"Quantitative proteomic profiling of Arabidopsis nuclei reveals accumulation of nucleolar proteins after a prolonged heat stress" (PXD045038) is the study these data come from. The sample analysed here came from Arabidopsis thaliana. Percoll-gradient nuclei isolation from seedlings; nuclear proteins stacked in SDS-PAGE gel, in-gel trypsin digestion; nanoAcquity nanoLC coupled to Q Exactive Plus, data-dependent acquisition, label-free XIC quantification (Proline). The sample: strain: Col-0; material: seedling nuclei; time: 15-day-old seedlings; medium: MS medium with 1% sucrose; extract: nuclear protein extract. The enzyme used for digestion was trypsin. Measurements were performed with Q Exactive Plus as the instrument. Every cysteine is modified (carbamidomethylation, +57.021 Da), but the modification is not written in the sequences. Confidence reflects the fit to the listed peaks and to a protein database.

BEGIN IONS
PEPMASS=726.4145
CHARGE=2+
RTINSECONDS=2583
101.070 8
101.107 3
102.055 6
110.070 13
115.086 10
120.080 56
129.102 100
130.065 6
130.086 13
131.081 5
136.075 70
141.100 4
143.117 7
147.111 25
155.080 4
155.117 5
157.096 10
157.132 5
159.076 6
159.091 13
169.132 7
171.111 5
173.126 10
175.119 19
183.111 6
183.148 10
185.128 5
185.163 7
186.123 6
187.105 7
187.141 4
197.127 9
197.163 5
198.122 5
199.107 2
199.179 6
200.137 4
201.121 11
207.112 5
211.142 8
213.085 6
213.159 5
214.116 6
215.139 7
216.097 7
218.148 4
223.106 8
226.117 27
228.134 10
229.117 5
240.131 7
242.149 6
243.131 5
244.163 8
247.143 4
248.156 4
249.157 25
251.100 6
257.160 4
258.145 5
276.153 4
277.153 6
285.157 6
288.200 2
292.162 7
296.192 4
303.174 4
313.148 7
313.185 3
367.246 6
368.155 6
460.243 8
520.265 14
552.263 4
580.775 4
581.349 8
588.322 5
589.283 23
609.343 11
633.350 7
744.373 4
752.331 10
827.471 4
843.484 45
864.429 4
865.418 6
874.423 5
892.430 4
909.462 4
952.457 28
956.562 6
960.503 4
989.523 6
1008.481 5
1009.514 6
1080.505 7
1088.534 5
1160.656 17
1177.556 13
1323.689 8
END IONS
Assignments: 147.11 -> y1, 248.16 -> y2, 520.27 -> y6, 633.35 -> y7, 843.48 -> y9, 956.56 -> y10, 1160.66 -> y12, 292.16 -> b2, 129.10 -> y1-H2O, 130.09 -> y1-NH3, 101.11 -> a1, 216.10 -> int GGT, 228.13 -> int IGG, 368.16 -> int YGF, 120.08 -> immonium F, 136.08 -> immonium Y
Peptide: KYGFLPLIGGGTTK (prob. 99%)
Modified residues: none
Theoretical neutral mass: 1450.8184 Da
Precursor error: -2.7 ppm
Intensity explained: 39%
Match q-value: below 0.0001
Protein: NADH dehydrogenase [ubiquinone] 1 alpha subcomplex subunit 9, mitochondrial (At2g20360, Q9SK66)
Organism: Arabidopsis thaliana
Neutral mass: 1450.814 Da
Residues the ladder does not order: K1-Y2, G3-F4, P6-L7, G9-T12